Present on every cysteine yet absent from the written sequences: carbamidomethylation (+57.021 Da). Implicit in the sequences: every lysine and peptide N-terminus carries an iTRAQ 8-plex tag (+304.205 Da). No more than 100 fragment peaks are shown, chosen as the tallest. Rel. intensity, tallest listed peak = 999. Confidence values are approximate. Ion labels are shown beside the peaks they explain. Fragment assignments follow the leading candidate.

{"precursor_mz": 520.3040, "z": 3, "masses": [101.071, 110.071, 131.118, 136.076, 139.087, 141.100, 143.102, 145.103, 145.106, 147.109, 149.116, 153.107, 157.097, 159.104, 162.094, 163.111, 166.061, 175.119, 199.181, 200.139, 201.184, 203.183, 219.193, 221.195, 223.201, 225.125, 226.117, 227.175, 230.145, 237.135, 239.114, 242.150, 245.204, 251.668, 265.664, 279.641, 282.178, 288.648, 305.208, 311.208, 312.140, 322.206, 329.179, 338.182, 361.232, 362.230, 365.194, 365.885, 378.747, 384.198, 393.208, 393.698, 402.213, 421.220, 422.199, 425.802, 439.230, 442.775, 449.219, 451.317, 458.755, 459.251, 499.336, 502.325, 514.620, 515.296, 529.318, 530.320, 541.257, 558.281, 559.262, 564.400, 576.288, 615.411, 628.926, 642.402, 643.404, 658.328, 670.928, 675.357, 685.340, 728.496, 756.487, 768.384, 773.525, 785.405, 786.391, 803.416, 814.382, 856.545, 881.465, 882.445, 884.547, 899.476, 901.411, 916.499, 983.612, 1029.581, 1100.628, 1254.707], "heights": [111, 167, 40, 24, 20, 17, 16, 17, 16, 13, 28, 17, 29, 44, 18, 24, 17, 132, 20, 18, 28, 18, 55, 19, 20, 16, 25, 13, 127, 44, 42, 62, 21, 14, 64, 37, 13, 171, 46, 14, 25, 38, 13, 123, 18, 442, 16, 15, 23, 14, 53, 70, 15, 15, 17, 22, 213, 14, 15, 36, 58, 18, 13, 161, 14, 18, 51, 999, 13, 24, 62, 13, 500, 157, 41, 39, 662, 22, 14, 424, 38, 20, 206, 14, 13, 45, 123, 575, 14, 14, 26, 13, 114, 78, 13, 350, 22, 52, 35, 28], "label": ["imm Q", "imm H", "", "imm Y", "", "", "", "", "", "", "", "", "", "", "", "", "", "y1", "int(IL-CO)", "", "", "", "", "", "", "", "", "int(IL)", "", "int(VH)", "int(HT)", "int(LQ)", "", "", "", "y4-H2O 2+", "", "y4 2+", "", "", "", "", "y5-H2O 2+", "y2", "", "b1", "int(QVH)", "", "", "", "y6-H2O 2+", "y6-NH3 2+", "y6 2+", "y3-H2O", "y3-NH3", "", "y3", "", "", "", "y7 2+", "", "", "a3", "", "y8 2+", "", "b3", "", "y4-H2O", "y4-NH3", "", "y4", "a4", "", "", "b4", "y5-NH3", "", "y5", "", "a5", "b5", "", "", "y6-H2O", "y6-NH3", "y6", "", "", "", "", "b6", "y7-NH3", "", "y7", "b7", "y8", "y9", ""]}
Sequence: GPAILQVHTYR
Probability: 99%
Modifications: only the fixed ones
Molecular formula: C64[13C]7H115N20[15N]O18
Calculated mass: 1557.8934 Da
Precursor mass error: -2.1 ppm
Share of listed intensity explained: 82%
Bonds covered: 10 of 10
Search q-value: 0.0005

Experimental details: Taxonomy: Phaeodactylum tricornutum. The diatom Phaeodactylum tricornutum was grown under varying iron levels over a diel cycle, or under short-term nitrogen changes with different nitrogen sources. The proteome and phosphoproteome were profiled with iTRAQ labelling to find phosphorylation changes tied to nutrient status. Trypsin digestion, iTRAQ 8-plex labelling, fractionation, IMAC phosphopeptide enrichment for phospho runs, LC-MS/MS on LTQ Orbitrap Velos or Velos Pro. Conditions of this sample: material: cells. Enzyme used for proteolysis: trypsin. The mass spectrometer was LTQ Orbitrap Velos.